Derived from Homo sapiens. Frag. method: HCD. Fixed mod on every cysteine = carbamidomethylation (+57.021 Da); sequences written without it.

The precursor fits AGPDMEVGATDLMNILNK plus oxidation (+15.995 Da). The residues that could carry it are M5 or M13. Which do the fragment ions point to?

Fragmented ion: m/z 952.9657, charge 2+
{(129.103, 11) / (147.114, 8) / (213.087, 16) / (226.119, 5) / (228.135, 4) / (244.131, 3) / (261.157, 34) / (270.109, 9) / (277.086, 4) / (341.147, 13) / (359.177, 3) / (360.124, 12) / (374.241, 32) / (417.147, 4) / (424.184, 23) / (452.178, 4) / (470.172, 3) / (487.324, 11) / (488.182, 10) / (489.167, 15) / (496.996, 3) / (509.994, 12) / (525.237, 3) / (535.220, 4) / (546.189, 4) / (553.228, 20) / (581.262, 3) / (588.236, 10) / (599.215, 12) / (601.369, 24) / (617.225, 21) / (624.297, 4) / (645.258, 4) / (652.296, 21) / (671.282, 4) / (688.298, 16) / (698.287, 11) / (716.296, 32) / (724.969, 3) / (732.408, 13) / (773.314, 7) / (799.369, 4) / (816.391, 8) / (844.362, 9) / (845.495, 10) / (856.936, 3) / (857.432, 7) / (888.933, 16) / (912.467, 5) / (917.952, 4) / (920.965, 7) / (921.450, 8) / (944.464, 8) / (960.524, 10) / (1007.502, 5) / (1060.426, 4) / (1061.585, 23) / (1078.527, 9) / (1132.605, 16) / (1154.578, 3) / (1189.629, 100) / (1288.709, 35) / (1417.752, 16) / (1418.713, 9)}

AGPDM(ox)EVGATDLMNILNK, modified at M5. Supporting ion data: b7 at 716.296, y11 at 1189.629 and y12 at 1288.709. Fit: M5, not M13.

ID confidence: near certain
Annotated peaks: y1-H2O = 129.10; y1 = 147.11; internal-PD = 213.09; b3 = 226.12; internal-NI = 228.14; y2-NH3 = 244.13; y2 = 261.16; internal-GPD = 270.11; internal-M(ox)E = 277.09; b4 = 341.15; internal-LMN = 359.18; internal-PDM(ox) = 360.12; y3 = 374.24; internal-GPDM(ox) = 417.15; b5-CH4SO = 424.18; b5-H2O = 470.17; y4 = 487.32; b5 = 488.18; internal-PDM(ox)E = 489.17; b6-CH4SO = 553.23; internal-PDM(ox)EV = 588.24; b6-H2O = 599.22; y5 = 601.37; b6 = 617.23; internal-PDM(ox)EVG = 645.26; b7-CH4SO = 652.30; a7 = 688.30; b7-H2O = 698.29; b7 = 716.30; y6 = 732.41; b8 = 773.31; b9 = 844.36; y7 = 845.50; y16-CH4SO++ = 856.94; y16++ = 888.93; p-CH4SO++ = 920.97; y8 = 960.52; b11 = 1060.43; y9 = 1061.59; y10 = 1132.61; y11 = 1189.63; y12 = 1288.71; y13 = 1417.75